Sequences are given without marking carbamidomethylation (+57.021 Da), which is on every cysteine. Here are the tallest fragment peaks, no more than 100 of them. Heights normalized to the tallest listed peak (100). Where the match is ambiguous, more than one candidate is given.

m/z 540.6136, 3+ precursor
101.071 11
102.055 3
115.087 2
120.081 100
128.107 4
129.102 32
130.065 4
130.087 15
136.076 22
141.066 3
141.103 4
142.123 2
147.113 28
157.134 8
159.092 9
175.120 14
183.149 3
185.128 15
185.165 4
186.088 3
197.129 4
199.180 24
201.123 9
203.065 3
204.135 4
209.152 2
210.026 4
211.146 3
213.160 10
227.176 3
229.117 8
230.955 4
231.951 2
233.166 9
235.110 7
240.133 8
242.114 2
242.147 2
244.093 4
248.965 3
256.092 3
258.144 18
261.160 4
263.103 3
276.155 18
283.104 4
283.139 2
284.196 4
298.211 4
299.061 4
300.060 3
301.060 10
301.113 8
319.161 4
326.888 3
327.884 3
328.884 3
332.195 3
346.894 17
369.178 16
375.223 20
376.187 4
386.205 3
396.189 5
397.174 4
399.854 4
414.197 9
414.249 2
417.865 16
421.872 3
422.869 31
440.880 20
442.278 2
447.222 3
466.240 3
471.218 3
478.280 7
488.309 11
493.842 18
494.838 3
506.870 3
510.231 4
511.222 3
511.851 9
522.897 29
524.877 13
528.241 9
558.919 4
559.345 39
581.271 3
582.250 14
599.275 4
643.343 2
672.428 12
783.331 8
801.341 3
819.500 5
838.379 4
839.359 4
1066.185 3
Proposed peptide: QGDINASDFLALVEK (0.99)
Chemical formula: C71H114N18O25; Error: -0.8 ppm; Intensity explained: 56%; Taxon: Homo sapiens; Neutral mass: 1618.819 Da
Ions assigned:
120.081 → immonium F
559.345 → y5
129.102 → y1-H2O
147.113 → y1
375.223 → y3
276.155 → y2
258.144 → y2-H2O
130.087 → y1-NH3
185.128 → int(LA)
582.250 → b6-NH3
672.428 → y6
101.071 → a1
488.309 → y4
213.160 → int(LV)
528.241 → b5
201.123 → int(DI-CO)
233.166 → int(FL-CO)
414.197 → b4
157.134 → int(LA-CO)
229.117 → int(DI)
301.113 → b3
783.331 → b8-H2O
235.110 → int(DF-CO)
819.500 → y7
396.189 → b4-H2O
298.211 → int(LAL)
284.196 → int(ALV)
599.275 → b6
185.165 → int(LV-CO)
376.187 → int(DFL)
283.104 → b3-H2O
261.160 → int(FL)
510.231 → b5-H2O
397.174 → b4-NH3
332.195 → int(FLA)
186.088 → b2
447.222 → int(DFLA)
801.341 → b8
102.055 → immonium E
203.065 → int(SD)
386.205 → a4
263.103 → int(DF)
581.271 → b6-H2O

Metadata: The sample originates from Homo sapiens. Experimental condition: material: ejaculated spermatozoa. Protein digestion was performed with trypsin. Spectra were acquired by HCD fragmentation.